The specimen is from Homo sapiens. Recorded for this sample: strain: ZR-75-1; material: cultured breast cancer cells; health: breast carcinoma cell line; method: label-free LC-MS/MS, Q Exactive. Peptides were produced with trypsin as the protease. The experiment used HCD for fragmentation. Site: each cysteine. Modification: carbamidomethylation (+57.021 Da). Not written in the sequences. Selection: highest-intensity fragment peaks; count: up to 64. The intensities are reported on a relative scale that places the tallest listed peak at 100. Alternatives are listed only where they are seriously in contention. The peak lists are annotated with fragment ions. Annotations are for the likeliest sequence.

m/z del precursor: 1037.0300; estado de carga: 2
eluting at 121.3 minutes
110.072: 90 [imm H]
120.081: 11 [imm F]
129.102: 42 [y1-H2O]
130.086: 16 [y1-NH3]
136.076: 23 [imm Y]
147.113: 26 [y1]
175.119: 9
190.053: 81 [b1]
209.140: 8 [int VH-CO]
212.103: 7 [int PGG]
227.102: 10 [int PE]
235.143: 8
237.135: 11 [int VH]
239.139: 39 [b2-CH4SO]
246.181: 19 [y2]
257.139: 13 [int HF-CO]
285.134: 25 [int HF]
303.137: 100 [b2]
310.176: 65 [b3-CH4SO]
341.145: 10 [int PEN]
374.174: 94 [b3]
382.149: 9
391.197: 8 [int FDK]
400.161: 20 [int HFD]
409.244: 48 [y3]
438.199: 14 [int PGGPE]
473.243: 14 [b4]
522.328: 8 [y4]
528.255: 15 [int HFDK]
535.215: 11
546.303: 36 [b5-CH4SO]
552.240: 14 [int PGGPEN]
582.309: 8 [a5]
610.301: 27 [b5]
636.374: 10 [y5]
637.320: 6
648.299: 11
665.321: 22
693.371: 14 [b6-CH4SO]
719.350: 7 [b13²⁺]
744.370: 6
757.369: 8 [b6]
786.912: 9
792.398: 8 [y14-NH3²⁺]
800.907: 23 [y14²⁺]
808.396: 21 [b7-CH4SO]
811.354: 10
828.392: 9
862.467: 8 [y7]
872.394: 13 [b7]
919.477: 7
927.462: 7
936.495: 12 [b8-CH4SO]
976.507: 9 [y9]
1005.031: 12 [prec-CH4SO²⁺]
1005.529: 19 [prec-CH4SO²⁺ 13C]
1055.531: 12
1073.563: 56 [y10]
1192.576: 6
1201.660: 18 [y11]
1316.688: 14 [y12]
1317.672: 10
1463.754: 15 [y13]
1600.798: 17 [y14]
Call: [Acetyl]-M[Oxidation]LAVHFDKPGGPENLYVK [very high]
Precursor error: +2.6 ppm
Species: Homo sapiens
Neutral mass: 2072.045 Da
Residues whose order the peaks leave open: P12-E13